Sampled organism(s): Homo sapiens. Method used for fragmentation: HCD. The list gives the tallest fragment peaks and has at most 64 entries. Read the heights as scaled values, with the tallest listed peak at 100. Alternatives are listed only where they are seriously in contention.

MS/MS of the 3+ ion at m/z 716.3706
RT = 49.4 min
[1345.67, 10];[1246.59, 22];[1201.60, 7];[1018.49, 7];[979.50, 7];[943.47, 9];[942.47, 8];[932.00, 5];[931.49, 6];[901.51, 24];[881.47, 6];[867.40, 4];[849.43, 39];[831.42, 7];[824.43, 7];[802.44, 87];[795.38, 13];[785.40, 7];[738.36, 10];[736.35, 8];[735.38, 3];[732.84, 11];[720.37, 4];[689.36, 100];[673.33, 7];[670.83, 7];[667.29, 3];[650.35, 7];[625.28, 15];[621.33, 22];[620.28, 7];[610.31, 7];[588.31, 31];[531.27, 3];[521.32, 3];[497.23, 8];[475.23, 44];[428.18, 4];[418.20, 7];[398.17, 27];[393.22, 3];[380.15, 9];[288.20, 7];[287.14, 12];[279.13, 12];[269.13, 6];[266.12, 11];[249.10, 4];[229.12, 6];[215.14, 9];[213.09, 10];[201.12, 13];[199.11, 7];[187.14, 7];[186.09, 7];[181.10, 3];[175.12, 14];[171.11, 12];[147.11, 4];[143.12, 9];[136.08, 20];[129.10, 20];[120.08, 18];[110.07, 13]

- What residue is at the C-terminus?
  R (arginine).

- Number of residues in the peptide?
  19 residues.

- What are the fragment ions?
  y(1) +R 175.12
y(3) +NE 418.20
y(4) +G 475.23
y(5) +I 588.31
y(6) +T 689.36
y(7) +I 802.44
y(8) +V 901.51
b(2) +VE 229.12
b(6) 736.35
b(7) +L 849.43
b(9)²⁺ +PD 531.27
b(11) +GQ 1246.59
b(12) +V 1345.67
b(12)²⁺ 673.33
y(2)-NH3 287.14
b(7)-H2O 831.42
a(2) 201.12
IG-CO internal 143.12
IG internal 171.11
GQ internal 186.09
IT-CO internal 187.14
PD internal 213.09
IT internal 215.14
PDGQ internal 398.17
PDGQV internal 497.23
PDGQVI internal 610.31
immonium Y 136.08

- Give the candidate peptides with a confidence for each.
  VEKSYELPDGQVITIGNER
Certainty: 99%